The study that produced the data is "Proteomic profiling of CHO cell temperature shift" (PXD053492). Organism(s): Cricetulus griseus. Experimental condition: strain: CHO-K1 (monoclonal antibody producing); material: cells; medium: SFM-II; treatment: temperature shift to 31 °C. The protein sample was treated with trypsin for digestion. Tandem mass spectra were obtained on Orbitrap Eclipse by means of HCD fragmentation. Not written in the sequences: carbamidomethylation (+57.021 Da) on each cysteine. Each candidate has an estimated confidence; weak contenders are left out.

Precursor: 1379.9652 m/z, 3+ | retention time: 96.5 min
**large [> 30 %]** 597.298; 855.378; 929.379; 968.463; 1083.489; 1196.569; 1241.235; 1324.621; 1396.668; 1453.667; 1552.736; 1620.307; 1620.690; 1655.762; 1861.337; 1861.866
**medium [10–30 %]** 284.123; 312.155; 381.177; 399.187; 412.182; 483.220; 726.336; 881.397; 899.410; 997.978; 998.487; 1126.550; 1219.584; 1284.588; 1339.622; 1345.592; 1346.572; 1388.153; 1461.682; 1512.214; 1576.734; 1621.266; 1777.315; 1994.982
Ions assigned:
y5	597.298
y6	726.336
y7	855.378
y8	968.463
y9	1083.489
y10	1196.569
y11	1324.621
y12	1453.667
y13	1552.736
y18	1994.982
y18²⁺	997.978
y21²⁺	1126.550
y23²⁺	1219.584
y27²⁺	1461.682
y28²⁺	1512.214
y29²⁺	1576.734
y31²⁺	1655.762
y33²⁺	1777.315
y35²⁺	1861.337
b9	899.410
b13	1345.592
y4-NH3	483.220
y25-H2O²⁺	1339.622
y26-H2O²⁺	1388.153
b3-H2O	312.155
b4-H2O	399.187
b9-H2O	881.397
PAD internal	284.123
PADQ internal	412.182
y18²⁺ isotope	998.487
Top hit: EVTSPADQASETEPQ(deam)EGEGSLGSANLVEQLDIEEPEHSK
Conf.: 0.45
Close rivals: EVTSPADQASETEPQEGEGSLGSANLVEQLDIEEPEHSK picked at isotope +1, 0.10